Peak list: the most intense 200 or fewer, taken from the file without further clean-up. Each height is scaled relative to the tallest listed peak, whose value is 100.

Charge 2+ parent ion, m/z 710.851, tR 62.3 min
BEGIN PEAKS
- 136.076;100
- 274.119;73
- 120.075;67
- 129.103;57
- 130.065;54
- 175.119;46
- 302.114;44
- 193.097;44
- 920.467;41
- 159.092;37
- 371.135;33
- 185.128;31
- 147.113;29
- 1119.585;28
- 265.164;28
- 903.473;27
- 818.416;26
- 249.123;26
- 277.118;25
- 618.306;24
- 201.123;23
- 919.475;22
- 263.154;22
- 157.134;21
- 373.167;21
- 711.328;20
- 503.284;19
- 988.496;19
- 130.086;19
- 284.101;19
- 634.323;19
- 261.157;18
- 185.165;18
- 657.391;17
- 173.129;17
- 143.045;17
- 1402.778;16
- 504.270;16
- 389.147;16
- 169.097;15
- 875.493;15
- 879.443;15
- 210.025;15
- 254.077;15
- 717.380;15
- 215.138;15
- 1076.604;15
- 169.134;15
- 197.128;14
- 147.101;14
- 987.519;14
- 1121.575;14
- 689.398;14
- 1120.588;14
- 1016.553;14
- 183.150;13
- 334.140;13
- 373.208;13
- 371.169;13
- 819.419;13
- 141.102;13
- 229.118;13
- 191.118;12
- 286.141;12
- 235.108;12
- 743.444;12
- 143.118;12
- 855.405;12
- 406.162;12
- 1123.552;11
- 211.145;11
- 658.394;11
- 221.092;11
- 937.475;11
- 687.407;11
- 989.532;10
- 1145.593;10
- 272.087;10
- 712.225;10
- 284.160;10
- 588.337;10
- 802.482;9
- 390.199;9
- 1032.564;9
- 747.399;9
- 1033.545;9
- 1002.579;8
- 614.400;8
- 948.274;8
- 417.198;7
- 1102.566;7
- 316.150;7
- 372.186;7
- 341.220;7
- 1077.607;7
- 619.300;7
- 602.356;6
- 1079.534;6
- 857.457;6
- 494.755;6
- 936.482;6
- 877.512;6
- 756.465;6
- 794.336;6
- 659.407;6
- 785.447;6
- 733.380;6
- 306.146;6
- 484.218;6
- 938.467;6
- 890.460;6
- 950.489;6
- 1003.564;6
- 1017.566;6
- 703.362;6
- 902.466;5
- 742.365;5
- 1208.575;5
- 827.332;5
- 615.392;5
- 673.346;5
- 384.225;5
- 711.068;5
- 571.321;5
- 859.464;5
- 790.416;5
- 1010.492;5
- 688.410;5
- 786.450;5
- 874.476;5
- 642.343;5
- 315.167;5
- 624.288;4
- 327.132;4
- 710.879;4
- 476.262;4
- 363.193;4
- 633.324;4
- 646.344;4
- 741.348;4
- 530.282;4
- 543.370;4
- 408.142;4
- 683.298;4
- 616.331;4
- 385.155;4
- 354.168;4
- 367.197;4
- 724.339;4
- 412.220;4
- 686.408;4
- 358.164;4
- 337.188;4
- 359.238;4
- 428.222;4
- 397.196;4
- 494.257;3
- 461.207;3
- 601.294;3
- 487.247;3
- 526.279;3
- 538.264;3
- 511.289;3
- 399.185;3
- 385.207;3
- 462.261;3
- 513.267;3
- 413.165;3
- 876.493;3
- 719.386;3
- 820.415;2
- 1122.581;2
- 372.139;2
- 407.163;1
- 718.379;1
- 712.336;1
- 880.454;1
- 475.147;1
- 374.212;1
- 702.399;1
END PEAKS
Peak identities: 147.11 (y1+), 261.16 (y2+), 390.20 (y3+), 503.28 (y4+), 618.31 (y5+), 717.38 (y6+), 919.48 (y8+), 1032.56 (y9+), 1119.59 (y10+), 302.11 (b2+), 389.15 (b3+), 129.10 (y1-H2O+), 130.09 (y1-NH3+), 372.19 (y3-H2O+), 1102.57 (y10-NH3+), 284.10 (b2-H2O+), 371.14 (b3-H2O+), 484.22 (b4-H2O+), 274.12 (a2+), 316.15 (internal-TVD), 358.16 (internal-DLE), 417.20 (internal-TTVD), 159.09 (immonium W), 372.14 (b3-H2O+ isotope), 718.38 (y6+ isotope), 1120.59 (y10+ isotope)
Putative peptide: DWSLTTVDLENK - very strong
PTMs: none; Chemical formula: C62H97N15O23; Calculated monoisotopic mass: 1419.6882 Da; Share of listed intensity explained: 24%; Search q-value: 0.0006; Order taken from the database: D1-W2

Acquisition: Species sampled: Candidatus Methylomirabilis lanthanidiphila. The sample: material: enriched S-layer patches from bioreactor enrichment culture; medium: nitrite mineral medium with methane; extract: S-layer enrichment (SDS boiling, ultracentrifugation). The protease used was trypsin. Run on Q Exactive.